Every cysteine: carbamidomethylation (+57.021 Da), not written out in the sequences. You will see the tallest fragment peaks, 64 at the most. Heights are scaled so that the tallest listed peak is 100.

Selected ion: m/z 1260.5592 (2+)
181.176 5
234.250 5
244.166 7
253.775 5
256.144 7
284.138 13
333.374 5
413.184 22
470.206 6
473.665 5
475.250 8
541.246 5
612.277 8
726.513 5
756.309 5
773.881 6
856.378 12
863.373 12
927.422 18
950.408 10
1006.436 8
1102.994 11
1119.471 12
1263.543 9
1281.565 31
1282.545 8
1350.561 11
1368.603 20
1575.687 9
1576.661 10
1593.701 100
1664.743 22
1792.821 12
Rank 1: SDLPWEGAAPQSPSFSGSEDSGSPK (prob. 0.90)
Modified residues: none; Precursor error: -2.0 ppm; Peptide ends: one end was not made by the enzyme; Stretches of unproven order: S1-L3, P4-E6, G7-A8, P10-Q11, P13-F15, G17-D20, S21-S23, P24-K25
Marked peaks:
* 244.166 = y2
* 475.250 = y5
* 863.373 = y9
* 950.408 = y10
* 1281.565 = y13
* 1368.603 = y14
* 1593.701 = y16
* 1664.743 = y17
* 1792.821 = y19
* 1102.994 = y22^2
* 856.378 = b8
* 927.422 = b9
* 1263.543 = y13-18
* 1350.561 = y14-18
* 1575.687 = y16-18
* 1576.661 = y16-17
* 256.144 = int. PW-28
* 284.138 = int. PW
* 413.184 = int. PWE
* 470.206 = int. PWEG
* 541.246 = int. PWEGA
* 612.277 = int. PWEGAA

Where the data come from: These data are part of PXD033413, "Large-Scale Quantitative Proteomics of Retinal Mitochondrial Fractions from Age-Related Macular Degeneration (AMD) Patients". The sample was obtained from Homo sapiens. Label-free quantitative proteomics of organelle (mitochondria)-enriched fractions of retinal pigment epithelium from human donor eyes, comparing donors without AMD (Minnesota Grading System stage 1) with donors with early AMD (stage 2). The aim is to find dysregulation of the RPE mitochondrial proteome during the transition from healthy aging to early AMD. Sample conditions: material: retinal pigment epithelium, organelle-enriched fraction; clinical group: early AMD (Minnesota Grading System stage 2). The protease here was trypsin. Run on Orbitrap Fusion Lumos.